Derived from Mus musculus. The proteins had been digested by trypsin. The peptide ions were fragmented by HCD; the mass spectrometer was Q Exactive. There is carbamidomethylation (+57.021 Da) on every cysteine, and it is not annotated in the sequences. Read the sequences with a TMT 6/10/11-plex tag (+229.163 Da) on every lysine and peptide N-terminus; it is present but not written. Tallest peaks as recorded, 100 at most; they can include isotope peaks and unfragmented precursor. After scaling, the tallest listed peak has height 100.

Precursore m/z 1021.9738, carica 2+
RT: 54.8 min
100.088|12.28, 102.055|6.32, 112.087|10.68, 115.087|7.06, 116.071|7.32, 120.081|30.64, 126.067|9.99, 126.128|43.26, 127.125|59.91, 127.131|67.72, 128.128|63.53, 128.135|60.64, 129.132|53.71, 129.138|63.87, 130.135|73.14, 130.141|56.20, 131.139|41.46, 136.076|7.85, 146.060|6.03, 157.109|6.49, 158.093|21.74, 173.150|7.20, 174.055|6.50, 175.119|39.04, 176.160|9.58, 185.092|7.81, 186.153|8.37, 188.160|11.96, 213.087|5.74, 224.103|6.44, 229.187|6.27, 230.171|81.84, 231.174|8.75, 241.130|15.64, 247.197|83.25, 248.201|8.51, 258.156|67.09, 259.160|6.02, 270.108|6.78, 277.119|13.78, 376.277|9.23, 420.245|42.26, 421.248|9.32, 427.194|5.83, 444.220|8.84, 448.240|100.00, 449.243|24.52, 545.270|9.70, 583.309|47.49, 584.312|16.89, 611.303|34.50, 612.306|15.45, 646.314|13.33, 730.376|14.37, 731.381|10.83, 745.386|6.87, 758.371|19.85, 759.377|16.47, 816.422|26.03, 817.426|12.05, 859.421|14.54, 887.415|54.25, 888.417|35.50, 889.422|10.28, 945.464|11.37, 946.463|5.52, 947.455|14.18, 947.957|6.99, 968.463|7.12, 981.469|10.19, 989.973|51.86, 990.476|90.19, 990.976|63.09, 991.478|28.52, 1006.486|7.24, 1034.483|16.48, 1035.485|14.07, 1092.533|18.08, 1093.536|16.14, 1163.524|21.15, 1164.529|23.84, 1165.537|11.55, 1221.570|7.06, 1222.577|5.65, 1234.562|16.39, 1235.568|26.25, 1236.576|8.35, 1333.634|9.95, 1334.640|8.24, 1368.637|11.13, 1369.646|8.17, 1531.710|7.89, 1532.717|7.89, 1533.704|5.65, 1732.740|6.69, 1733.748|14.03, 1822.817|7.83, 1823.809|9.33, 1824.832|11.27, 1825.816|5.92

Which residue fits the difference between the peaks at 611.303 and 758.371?
That is a gap of 147.068, so it matches phenylalanine (F) (residue mass 147.068).

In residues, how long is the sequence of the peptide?
14 amino acid residues.

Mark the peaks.
y1: 175.119
b1: 448.240
b2: 611.303
b3: 758.371
b4: 887.415
b5: 1034.483
b6: 1163.524
b7: 1234.562
b8: 1333.634
y1-H2O: 157.109
y1-NH3: 158.093
y2-CH4SO: 258.156
y4-CH4SO: 444.220
y5-CH4SO: 545.270
y6-CH4SO: 646.314
y7-CH4SO: 745.386
y8-CH4SO: 816.422
y9-CH4SO: 945.464
y10-CH4SO: 1092.533
y11-CH4SO: 1221.570
y12-CH4SO: 1368.637
y13-CH4SO: 1531.710
a1: 420.245
a2: 583.309
a3: 730.376
a4: 859.421
a5: 1006.486
p-CH4SO++: 989.973
E immonium: 102.055
R-NH3 immonium: 112.087
F immonium: 120.081
Y immonium: 136.076
cleaved tag: 230.171
reporter ion: 126.128
reporter ion: 127.125
reporter ion: 127.131
reporter ion: 128.128
reporter ion: 128.135
reporter ion: 129.132
reporter ion: 129.138
reporter ion: 130.135
reporter ion: 130.141
reporter ion: 131.139
cleaved tag isotope: 231.174
y2-CH4SO isotope: 259.160
a1 isotope: 421.248
b1 isotope: 449.243
a2 isotope: 584.312
b2 isotope: 612.306
a3 isotope: 731.381
b3 isotope: 759.377
y8-CH4SO isotope: 817.426
b4 isotope: 888.417
b4 2nd isotope: 889.422
y9-CH4SO isotope: 946.463
p-CH4SO++ isotope: 990.476
p-CH4SO++ 2nd isotope: 990.976
p-CH4SO++ 3rd isotope: 991.478
b5 isotope: 1035.485
y10-CH4SO isotope: 1093.536
b6 isotope: 1164.529
b6 2nd isotope: 1165.537
y11-CH4SO isotope: 1222.577
b8 isotope: 1334.640
y12-CH4SO isotope: 1369.646
y13-CH4SO isotope: 1532.717

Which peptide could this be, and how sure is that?
W[+31.9898]YFEFEAVTTGEM[+15.9949]R
Probability: 90%